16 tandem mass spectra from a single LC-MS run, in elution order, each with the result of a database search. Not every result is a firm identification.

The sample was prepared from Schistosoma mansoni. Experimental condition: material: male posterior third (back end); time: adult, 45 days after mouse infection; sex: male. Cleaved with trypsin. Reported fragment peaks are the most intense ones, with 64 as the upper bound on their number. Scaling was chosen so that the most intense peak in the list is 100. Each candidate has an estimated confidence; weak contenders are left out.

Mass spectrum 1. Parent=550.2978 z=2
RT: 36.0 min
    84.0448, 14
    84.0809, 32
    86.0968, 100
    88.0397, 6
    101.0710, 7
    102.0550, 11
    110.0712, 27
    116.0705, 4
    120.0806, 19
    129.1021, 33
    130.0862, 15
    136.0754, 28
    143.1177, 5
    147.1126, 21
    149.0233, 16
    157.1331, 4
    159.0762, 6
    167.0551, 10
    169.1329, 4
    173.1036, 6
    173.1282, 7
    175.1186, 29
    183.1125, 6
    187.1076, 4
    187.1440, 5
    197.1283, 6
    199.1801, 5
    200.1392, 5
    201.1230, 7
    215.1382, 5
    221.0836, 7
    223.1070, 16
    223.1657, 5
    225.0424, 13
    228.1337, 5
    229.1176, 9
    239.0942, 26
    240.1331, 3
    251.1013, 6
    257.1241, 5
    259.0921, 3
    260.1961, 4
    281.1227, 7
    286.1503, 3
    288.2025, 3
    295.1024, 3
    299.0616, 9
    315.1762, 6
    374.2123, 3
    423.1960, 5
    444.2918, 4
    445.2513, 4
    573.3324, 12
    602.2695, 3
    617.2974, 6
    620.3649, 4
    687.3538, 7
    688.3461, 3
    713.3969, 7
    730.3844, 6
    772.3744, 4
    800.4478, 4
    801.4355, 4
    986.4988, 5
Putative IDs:
- LN[Deamidated]ALNQAAQR, fairly confident
Explained intensity: 28%; Backbone bonds with an ion: 6 of 9; Residues whose order the peaks leave open: A3-L4, N5-Q6, A8-Q9
Interpreted peaks: 175.1186 -> y1, 374.2123 -> y3, 445.2513 -> y4, 687.3538 -> y6, 986.4988 -> y9, 229.1176 -> b2, 286.1503 -> y2-NH3, 201.1230 -> a2, 84.0448 -> immonium Q-NH3, 86.0968 -> immonium L/I, 101.0710 -> immonium Q

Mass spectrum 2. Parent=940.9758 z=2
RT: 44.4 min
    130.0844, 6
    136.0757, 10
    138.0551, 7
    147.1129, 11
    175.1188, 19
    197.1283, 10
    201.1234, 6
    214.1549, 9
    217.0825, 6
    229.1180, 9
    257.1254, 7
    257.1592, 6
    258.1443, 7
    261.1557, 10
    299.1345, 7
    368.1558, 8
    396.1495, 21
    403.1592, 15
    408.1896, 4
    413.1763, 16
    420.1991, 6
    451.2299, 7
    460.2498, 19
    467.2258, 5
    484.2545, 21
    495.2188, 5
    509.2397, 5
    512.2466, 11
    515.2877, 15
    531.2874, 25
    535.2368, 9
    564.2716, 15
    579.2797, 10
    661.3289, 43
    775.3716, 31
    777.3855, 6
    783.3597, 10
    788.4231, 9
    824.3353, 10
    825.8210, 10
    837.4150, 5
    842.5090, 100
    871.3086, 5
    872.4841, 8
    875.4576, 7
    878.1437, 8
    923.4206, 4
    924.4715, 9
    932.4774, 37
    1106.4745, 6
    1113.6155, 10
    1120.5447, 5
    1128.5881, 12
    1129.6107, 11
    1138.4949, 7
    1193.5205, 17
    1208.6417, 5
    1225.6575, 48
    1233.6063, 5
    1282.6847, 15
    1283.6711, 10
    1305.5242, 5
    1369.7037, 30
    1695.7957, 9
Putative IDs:
- PSGGNVSGPPVGSGTVAGQQK, confident
Explained intensity: 36%; Backbone bonds with an ion: 12 of 20; Residues whose order the peaks leave open: P1-G4, P10-V11, G14-V16, G18-Q20
Interpreted peaks: 147.1129 -> y1, 460.2498 -> y4, 531.2874 -> y5, 788.4231 -> y8, 875.4576 -> y9, 932.4774 -> y10, 1128.5881 -> y12, 1225.6575 -> y13, 1282.6847 -> y14, 1369.7037 -> y15, 299.1345 -> b4, 413.1763 -> b5, 512.2466 -> b6, 130.0844 -> y1-NH3, 257.1592 -> y2-H2O, 258.1443 -> y2-NH3, 396.1495 -> b5-NH3, 495.2188 -> b6-NH3, 257.1254 -> int(AGQ)

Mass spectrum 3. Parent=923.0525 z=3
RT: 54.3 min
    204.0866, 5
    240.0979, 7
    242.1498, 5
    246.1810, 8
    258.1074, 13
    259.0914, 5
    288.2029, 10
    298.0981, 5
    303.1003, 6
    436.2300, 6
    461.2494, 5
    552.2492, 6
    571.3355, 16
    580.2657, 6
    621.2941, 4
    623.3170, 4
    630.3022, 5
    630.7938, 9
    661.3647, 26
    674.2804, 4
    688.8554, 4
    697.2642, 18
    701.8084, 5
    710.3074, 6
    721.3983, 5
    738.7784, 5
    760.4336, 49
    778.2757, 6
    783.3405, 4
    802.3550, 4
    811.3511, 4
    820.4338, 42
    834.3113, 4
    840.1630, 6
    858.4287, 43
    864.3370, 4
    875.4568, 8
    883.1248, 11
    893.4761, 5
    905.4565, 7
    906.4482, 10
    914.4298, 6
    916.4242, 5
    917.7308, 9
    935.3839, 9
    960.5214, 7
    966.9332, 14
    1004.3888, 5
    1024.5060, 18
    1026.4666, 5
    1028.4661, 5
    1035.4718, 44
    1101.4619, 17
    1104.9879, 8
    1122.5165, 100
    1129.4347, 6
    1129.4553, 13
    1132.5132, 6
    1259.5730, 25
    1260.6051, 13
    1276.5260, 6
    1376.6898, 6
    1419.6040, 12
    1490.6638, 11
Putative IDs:
- MIQDADC[Carbamidomethyl]DGNGTVEFDEFLRM[Oxidation]MR at M+1, doubtful
- MIQDADC[Carbamidomethyl]DGNGTVEFDEFLRMM[Oxidation]R at M+1, doubtful
- MIQDADC[Carbamidomethyl]DGN[Deamidated]GTVEFDEFLRM[Oxidation]MR, doubtful
Interpreted peaks under the best match: 630.7938 -> y9²⁺, 966.9332 -> y16²⁺, 674.2804 -> b6, 834.3113 -> b7

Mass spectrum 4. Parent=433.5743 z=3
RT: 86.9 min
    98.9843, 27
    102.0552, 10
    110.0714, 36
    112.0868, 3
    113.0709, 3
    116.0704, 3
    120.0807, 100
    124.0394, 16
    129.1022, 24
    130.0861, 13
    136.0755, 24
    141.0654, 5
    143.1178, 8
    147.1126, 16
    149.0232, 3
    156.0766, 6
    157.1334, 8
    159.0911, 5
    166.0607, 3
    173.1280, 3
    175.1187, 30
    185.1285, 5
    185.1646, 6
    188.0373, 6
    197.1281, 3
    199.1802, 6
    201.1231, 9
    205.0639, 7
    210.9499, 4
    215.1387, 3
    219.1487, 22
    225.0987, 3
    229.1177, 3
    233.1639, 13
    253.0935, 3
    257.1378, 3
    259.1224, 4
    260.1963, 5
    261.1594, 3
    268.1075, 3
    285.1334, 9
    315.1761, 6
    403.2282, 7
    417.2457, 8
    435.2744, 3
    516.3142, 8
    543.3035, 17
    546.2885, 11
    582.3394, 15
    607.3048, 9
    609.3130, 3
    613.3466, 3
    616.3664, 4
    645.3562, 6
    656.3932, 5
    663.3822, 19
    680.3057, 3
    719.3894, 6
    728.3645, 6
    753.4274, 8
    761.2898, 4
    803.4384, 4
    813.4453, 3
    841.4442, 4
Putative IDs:
- FVLAN[Deamidated]HQDLLK, doubtful
Interpreted peaks: 147.1126 -> y1, 260.1963 -> y2, 616.3664 -> y5, 753.4274 -> y6, 546.2885 -> b5, 129.1022 -> y1-H2O, 130.0861 -> y1-NH3, 219.1487 -> a2, 110.0714 -> immonium H, 120.0807 -> immonium F

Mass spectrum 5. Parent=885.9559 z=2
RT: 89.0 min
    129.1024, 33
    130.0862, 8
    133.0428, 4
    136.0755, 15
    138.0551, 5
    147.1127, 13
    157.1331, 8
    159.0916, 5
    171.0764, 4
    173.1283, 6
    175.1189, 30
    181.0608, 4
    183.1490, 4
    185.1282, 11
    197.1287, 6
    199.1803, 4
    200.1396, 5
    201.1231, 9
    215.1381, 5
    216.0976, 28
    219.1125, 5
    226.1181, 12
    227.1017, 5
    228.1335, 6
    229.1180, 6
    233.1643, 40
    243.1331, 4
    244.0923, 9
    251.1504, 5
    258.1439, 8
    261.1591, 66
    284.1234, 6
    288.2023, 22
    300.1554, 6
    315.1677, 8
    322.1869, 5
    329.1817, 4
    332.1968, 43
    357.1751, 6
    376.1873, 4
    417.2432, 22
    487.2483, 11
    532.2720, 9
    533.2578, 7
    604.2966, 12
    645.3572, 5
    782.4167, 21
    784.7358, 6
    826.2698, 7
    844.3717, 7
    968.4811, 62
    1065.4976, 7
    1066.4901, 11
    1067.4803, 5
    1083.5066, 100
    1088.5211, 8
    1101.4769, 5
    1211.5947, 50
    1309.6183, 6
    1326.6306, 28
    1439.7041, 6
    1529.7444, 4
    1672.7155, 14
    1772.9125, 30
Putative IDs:
- FLAIDKN[Deamidated]GEHLDEIR, confident
Explained intensity: 63%; Backbone bonds with an ion: 12 of 14; Residues whose order the peaks leave open: F1-L2, G8-E9
Interpreted peaks: 175.1189 -> y1, 288.2023 -> y2, 417.2432 -> y3, 532.2720 -> y4, 645.3572 -> y5, 782.4167 -> y6, 968.4811 -> y8, 1083.5066 -> y9, 1211.5947 -> y10, 1326.6306 -> y11, 1439.7041 -> y12, 261.1591 -> b2, 332.1968 -> b3, 1065.4976 -> y9-H2O, 1066.4901 -> y9-NH3, 533.2578 -> y9-H2O²⁺, 233.1643 -> a2, 157.1331 -> int(LA-CO), 185.1282 -> int(LA), 201.1231 -> int(ID-CO), 215.1381 -> int(EI-CO), 229.1180 -> int(ID), 243.1331 -> int(EI), 251.1504 -> int(HL), 300.1554 -> int(AID)

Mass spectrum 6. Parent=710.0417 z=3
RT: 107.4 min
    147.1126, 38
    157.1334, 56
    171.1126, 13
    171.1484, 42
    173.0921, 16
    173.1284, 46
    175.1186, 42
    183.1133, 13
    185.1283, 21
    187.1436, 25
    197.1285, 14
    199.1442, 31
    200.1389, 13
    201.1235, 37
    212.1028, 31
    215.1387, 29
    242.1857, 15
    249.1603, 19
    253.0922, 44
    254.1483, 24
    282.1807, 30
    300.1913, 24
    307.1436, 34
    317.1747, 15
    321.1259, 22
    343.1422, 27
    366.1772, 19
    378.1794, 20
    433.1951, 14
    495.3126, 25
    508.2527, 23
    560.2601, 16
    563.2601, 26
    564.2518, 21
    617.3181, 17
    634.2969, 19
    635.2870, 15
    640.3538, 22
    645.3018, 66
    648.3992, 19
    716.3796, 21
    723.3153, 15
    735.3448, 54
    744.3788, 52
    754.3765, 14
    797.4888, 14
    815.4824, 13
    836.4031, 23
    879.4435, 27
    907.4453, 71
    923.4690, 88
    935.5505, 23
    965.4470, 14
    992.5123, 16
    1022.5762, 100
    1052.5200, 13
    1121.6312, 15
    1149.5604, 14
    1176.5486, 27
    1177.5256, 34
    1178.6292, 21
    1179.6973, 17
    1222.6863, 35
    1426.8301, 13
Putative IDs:
- DHIFLQLSHLPADQLHSR at M+1, leaning
Interpreted peaks: 175.1186 -> y1, 640.3538 -> y5, 923.4690 -> y8, 253.0922 -> b2, 366.1772 -> b3, 744.3788 -> b13²⁺

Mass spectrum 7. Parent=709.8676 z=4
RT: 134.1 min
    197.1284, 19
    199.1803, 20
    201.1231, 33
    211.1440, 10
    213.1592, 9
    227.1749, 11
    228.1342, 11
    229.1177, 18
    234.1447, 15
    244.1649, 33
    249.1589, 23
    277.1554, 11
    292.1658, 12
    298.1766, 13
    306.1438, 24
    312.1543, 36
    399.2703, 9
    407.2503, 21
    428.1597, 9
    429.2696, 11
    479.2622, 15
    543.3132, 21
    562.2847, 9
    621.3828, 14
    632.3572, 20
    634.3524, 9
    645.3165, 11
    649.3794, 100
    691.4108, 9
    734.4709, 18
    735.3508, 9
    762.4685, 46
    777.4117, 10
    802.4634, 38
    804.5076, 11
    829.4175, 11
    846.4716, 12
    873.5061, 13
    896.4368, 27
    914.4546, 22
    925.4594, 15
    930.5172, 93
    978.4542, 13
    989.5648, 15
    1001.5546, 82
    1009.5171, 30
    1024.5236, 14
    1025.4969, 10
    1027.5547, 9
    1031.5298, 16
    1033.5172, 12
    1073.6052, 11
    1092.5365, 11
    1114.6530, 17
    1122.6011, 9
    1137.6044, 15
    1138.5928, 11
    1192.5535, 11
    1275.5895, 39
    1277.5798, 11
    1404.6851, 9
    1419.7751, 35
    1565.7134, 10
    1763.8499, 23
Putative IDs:
- RLHLEIPVDPVYKPEDLC[Carbamidomethyl]VNVDSK at M+1, tentative
Interpreted peaks: 234.1447 -> y2, 562.2847 -> y5, 1275.5895 -> y11, 407.2503 -> b3, 649.3794 -> b5, 762.4685 -> b6, 1073.6052 -> b9, 1137.6044 -> b19²⁺, 632.3572 -> b5-NH3, 621.3828 -> a5, 734.4709 -> a6, 312.1543 -> int(PVD)

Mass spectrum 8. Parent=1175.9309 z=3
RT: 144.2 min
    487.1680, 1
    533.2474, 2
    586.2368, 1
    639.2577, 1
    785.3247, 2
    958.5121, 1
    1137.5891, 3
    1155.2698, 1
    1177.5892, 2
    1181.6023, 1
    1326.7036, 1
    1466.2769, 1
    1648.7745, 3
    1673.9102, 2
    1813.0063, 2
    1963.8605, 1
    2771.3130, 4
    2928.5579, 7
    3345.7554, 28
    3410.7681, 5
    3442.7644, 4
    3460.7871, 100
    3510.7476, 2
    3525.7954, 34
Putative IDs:
- DGFGRPFAGGESVSQRPVVITSPIYGSM[Oxidation]TGIIGR at M+1, tentative
Interpreted peaks: 533.2474 -> b5, 1648.7745 -> b16, 2928.5579 -> y29-CH4SO, 3345.7554 -> y33-CH4SO

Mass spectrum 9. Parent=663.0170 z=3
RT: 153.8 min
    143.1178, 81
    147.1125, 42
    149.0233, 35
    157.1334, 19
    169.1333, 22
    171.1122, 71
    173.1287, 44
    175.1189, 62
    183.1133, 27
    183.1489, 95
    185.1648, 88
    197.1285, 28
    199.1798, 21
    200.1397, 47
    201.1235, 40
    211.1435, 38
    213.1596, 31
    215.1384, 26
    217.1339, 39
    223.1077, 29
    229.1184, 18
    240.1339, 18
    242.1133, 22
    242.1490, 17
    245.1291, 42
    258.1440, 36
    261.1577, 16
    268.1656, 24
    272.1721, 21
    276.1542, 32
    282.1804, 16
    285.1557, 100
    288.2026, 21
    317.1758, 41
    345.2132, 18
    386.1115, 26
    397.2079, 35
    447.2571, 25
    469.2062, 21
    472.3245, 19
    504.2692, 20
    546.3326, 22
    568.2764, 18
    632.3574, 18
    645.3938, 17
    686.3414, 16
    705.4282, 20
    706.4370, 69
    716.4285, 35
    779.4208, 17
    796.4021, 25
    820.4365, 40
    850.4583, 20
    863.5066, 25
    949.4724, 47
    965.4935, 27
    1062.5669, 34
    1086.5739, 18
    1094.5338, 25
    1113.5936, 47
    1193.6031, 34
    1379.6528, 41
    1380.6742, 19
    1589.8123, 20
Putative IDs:
- AVNIPLGEVEDAFKLDEK, confident
Explained intensity: 30%; Backbone bonds with an ion: 13 of 17; Residues whose order the peaks leave open: A1-V2, P5-L6, G7-E8, L15-D16
Interpreted peaks: 147.1125 -> y1, 276.1542 -> y2, 504.2692 -> y4, 632.3574 -> y5, 779.4208 -> y6, 850.4583 -> y7, 965.4935 -> y8, 1094.5338 -> y9, 1193.6031 -> y10, 1379.6528 -> y12, 1589.8123 -> y14, 171.1122 -> b2, 285.1557 -> b3, 258.1440 -> y2-H2O, 143.1178 -> a2, 268.1656 -> int(PLG), 397.2079 -> int(PLGE)

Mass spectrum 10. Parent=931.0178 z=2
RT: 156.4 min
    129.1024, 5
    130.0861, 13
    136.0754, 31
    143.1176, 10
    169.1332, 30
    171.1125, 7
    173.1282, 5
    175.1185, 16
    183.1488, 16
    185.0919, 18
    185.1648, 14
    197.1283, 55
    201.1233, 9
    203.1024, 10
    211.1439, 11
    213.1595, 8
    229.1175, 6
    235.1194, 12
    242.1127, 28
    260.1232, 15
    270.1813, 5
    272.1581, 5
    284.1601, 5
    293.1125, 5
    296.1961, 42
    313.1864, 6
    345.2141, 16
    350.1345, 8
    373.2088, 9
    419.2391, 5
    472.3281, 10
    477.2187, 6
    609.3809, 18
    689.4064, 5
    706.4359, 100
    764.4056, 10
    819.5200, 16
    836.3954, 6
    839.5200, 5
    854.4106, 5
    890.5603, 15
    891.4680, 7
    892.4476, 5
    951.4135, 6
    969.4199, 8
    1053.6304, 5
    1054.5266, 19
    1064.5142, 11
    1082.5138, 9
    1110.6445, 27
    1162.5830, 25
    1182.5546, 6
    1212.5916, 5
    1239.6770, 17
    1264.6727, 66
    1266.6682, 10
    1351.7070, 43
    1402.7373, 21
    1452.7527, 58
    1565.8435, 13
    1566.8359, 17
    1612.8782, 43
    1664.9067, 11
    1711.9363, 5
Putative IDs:
- PVVITSPIYGSMTGIIGR, fairly confident
Explained intensity: 39%; Backbone bonds with an ion: 8 of 17; Residues whose order the peaks leave open: P1-V2, P7-I8, G10-G17
Interpreted peaks: 175.1185 -> y1, 891.4680 -> y9, 1054.5266 -> y10, 1264.6727 -> y12, 1351.7070 -> y13, 1452.7527 -> y14, 1565.8435 -> y15, 1664.9067 -> y16, 197.1283 -> b2, 296.1961 -> b3, 169.1332 -> a2, 272.1581 -> int(TGI), 136.0754 -> immonium Y, 1566.8359 -> y15 isotope

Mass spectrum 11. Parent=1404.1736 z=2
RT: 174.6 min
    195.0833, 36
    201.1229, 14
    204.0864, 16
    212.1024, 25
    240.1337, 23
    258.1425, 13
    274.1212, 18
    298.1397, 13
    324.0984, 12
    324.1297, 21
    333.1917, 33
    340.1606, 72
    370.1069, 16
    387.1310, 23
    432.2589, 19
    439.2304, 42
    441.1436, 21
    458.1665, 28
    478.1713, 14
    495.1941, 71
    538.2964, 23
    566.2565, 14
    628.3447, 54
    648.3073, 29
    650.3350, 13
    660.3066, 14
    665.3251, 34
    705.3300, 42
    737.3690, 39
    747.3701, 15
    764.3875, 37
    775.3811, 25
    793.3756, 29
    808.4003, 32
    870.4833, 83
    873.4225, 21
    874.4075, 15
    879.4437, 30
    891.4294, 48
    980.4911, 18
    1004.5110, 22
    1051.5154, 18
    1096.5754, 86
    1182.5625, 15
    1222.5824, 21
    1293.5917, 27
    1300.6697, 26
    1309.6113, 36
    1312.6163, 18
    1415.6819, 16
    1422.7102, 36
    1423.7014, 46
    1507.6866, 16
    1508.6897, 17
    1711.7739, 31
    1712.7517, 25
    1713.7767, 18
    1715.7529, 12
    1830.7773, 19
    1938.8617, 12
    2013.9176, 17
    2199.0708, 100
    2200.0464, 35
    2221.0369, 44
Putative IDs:
- GHEGNPLSVLC[Carbamidomethyl]EVDGFPEPNQVVWK, confident
Explained intensity: 48%; Backbone bonds with an ion: 12 of 24; Residues whose order the peaks leave open: G1-E3, G4-N5, P6-L7, S8-V9, C11-E12, G15-F16, P17-E18, P19-V22, W24-K25
Interpreted peaks: 333.1917 -> y2, 432.2589 -> y3, 870.4833 -> y7, 1096.5754 -> y9, 1300.6697 -> y11, 1415.6819 -> y12, 324.1297 -> b3, 495.1941 -> b5, 705.3300 -> b7, 891.4294 -> b9, 1004.5110 -> b10, 1293.5917 -> b12, 1507.6866 -> b14, 1711.7739 -> b16, 2199.0708 -> y19-NH3, 478.1713 -> b5-NH3, 873.4225 -> b9-H2O, 874.4075 -> b9-NH3, 340.1606 -> int(PNQ), 439.2304 -> int(PNQV), 538.2964 -> int(PNQVV), 566.2565 -> int(PEPNQ), 665.3251 -> int(PEPNQV), 1508.6897 -> b14 isotope

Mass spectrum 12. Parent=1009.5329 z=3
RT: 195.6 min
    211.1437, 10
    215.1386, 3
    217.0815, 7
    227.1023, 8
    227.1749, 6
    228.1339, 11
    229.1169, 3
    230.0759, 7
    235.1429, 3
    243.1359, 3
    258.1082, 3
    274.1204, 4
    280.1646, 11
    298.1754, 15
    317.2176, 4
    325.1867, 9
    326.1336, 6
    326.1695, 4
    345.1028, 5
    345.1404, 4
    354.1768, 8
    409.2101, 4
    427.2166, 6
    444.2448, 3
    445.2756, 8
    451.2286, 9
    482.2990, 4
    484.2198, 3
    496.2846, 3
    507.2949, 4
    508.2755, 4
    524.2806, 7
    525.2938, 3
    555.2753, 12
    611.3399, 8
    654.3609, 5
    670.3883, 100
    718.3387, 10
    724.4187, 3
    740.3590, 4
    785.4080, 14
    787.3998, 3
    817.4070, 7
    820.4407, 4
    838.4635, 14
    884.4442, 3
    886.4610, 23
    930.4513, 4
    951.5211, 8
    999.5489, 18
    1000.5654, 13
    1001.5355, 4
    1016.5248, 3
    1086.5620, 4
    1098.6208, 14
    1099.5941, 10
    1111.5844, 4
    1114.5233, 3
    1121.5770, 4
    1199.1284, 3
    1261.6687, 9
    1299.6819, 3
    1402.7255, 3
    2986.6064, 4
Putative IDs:
- INPLSLAELC[Carbamidomethyl]VPISEQYVITDPQQGIK at M+1, fairly confident
- INPLSLAELC[Carbamidomethyl]VPISEQ[Deamidated]YVITDPQQGIK, doubtful
A deamidated peptide is hard to tell from a heavier isotope of the unmodified one.
Explained intensity: 68%; Backbone bonds with an ion: 13 of 26; Residues whose order the peaks leave open: I1-N2, L4-S5, L6-E8, L9-C10, V11-Q16, P22-Q23, G25-K27
Interpreted peaks under the best match: 317.2176 -> y3, 445.2756 -> y4, 670.3883 -> y6, 785.4080 -> y7, 886.4610 -> y8, 999.5489 -> y9, 1098.6208 -> y10, 1261.6687 -> y11, 228.1339 -> b2, 325.1867 -> b3, 525.2938 -> b5, 838.4635 -> b8, 1111.5844 -> b10, 507.2949 -> b5-H2O, 508.2755 -> b5-NH3, 211.1437 -> int(PL), 215.1386 -> int(IT), 217.0815 -> int(SE), 258.1082 -> int(EQ), 274.1204 -> int(LC[Carbamidomethyl]), 280.1646 -> int(PLS-H2O), 298.1754 -> int(PLS), 345.1404 -> int(SEQ), 354.1768 -> int(PQQ), 427.2166 -> int(PISE), 482.2990 -> int(PLSLA), 524.2806 -> int(PQQGI), 555.2753 -> int(PISEQ), 611.3399 -> int(PLSLAE), 718.3387 -> int(PISEQY)

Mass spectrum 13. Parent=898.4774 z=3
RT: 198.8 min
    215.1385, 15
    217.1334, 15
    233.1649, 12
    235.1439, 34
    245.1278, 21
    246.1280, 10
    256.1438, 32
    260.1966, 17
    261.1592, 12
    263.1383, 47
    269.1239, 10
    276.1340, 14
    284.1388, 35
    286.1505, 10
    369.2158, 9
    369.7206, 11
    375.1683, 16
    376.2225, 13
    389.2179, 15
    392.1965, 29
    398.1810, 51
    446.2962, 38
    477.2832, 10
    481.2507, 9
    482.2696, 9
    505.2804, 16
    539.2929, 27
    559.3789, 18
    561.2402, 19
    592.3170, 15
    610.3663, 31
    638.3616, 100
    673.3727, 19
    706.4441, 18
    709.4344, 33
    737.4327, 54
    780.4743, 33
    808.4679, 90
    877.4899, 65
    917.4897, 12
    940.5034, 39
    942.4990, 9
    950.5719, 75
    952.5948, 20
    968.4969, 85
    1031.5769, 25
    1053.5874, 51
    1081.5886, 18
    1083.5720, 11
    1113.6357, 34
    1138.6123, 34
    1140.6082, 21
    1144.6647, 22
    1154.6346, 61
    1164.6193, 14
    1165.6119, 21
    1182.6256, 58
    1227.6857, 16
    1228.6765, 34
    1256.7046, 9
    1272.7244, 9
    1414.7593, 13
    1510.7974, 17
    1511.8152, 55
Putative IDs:
- REPVGVVAC[Carbamidomethyl]ITPWN[Deamidated]YPFFLSVLK, leaning
- REPVGVVAC[Carbamidomethyl]ITPWNYPFFLSVLK at M+1, doubtful
A deamidated peptide is hard to tell from a heavier isotope of the unmodified one.
Interpreted peaks under the best match: 260.1966 -> y2, 446.2962 -> y4, 559.3789 -> y5, 706.4441 -> y6, 950.5719 -> y8, 1113.6357 -> y9, 1228.6765 -> y10, 1414.7593 -> y11, 1511.8152 -> y12, 286.1505 -> b2, 482.2696 -> b4, 539.2929 -> b5, 638.3616 -> b6, 737.4327 -> b7, 369.2158 -> b7²⁺, 808.4679 -> b8, 968.4969 -> b9, 1081.5886 -> b10, 1182.6256 -> b11, 215.1385 -> y4-NH3²⁺, 269.1239 -> b2-NH3, 1164.6193 -> b11-H2O, 1165.6119 -> b11-NH3, 610.3663 -> a6, 709.4344 -> a7, 780.4743 -> a8, 940.5034 -> a9, 1053.5874 -> a10, 1154.6346 -> a11, 217.1334 -> int(PF-CO), 233.1649 -> int(FL-CO), 245.1278 -> int(PF), 256.1438 -> int(PW-CO), 261.1592 -> int(FL), 284.1388 -> int(PW), 375.1683 -> int(C[Carbamidomethyl]IT), 392.1965 -> int(PFF), 505.2804 -> int(PFFL)

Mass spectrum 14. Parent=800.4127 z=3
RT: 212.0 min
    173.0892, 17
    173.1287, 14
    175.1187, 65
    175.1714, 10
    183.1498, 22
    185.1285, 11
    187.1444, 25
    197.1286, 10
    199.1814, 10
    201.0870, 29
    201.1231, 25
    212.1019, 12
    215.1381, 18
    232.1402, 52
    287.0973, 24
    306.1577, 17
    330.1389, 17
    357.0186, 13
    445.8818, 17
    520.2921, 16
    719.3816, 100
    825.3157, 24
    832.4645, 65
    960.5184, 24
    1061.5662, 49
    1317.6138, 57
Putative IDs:
- LASYGVSEAEFAITQLAQTIMR, fairly confident
Explained intensity: 60%; Backbone bonds with an ion: 8 of 21; Residues whose order the peaks leave open: L1-A2, S3-I13, A17-Q18, T19-I20
Interpreted peaks: 175.1187 -> y1, 306.1577 -> y2, 520.2921 -> y4, 719.3816 -> y6, 832.4645 -> y7, 960.5184 -> y8, 1061.5662 -> y9, 185.1285 -> b2, 173.0892 -> int(EA-CO), 187.1444 -> int(IT-CO), 197.1286 -> int(IT-H2O), 201.0870 -> int(EA), 215.1381 -> int(IT)

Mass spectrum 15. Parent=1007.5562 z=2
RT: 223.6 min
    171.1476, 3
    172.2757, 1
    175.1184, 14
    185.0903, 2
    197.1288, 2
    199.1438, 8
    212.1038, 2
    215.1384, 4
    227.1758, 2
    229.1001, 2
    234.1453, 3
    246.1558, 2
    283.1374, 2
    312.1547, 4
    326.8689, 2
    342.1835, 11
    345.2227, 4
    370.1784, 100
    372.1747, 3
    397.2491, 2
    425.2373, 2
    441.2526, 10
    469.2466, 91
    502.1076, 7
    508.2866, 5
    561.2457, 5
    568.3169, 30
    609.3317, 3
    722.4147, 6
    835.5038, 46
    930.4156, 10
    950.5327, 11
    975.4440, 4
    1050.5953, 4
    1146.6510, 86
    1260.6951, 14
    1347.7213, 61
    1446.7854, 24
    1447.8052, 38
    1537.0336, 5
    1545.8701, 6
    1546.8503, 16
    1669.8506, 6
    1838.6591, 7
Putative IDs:
- C[Pyro-carbamidomethyl]IIVVVSNPVDILTYVAR, leaning
Interpreted peaks: 175.1184 -> y1, 246.1558 -> y2, 345.2227 -> y3, 508.2866 -> y4, 609.3317 -> y5, 722.4147 -> y6, 835.5038 -> y7, 950.5327 -> y8, 1146.6510 -> y10, 1260.6951 -> y11, 1347.7213 -> y12, 1446.7854 -> y13, 1545.8701 -> y14, 370.1784 -> b3, 469.2466 -> b4, 568.3169 -> b5, 229.1001 -> a2, 342.1835 -> a3, 441.2526 -> a4, 171.1476 -> int(VV-CO), 197.1288 -> int(PV), 199.1438 -> int(VV), 212.1038 -> int(NP), 215.1384 -> int(LT), 227.1758 -> int(II), 312.1547 -> int(PVD), 425.2373 -> int(PVDI)

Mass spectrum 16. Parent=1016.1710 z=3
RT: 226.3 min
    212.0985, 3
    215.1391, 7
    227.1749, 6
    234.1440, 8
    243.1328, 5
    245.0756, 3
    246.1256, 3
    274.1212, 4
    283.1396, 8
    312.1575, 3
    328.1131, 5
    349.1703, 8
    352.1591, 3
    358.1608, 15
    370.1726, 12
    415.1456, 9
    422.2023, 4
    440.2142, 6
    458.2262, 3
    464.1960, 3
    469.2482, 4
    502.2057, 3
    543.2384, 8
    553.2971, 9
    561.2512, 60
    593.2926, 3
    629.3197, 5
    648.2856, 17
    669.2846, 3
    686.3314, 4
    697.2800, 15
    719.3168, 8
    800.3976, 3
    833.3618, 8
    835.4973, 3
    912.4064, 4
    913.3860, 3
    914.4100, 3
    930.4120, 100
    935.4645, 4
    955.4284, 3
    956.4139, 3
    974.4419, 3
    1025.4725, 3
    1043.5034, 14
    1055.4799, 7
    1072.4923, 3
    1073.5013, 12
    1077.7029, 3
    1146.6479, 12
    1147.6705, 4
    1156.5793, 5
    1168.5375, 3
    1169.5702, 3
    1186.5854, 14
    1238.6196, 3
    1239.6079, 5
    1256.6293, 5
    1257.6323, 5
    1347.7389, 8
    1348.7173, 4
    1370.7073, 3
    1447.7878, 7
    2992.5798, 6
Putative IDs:
- ELNTIC[Carbamidomethyl]N[Deamidated]QVLALLEDYLLPNASPDDSK, leaning
- ELNTIC[Carbamidomethyl]NQ[Deamidated]VLALLEDYLLPNASPDDSK, doubtful
The fragments leave the site open.
Interpreted peaks under the best match: 234.1440 -> y2, 349.1703 -> y3, 464.1960 -> y4, 561.2512 -> y5, 648.2856 -> y6, 719.3168 -> y7, 833.3618 -> y8, 930.4120 -> y9, 1043.5034 -> y10, 1156.5793 -> y11, 1238.6196 -> y22²⁺, 935.4645 -> y25³⁺, 243.1328 -> b2, 458.2262 -> b4, 974.4419 -> b8, 1073.5013 -> b9, 1186.5854 -> b10, 1257.6323 -> b11, 1370.7073 -> b12, 543.2384 -> y5-H2O, 912.4064 -> y9-H2O, 913.3860 -> y9-NH3, 1025.4725 -> y10-H2O, 440.2142 -> b4-H2O, 553.2971 -> b5-H2O, 956.4139 -> b8-H2O, 1055.4799 -> b9-H2O, 1169.5702 -> b10-NH3, 1239.6079 -> b11-H2O, 215.1391 -> a2, 227.1749 -> int(LL), 245.0756 -> int(ED), 246.1256 -> int(IC[Carbamidomethyl]-CO), 274.1212 -> int(IC[Carbamidomethyl]), 283.1396 -> int(PNA), 328.1131 -> int(PDD), 358.1608 -> int(LED), 370.1726 -> int(PNAS), 415.1456 -> int(SPDD)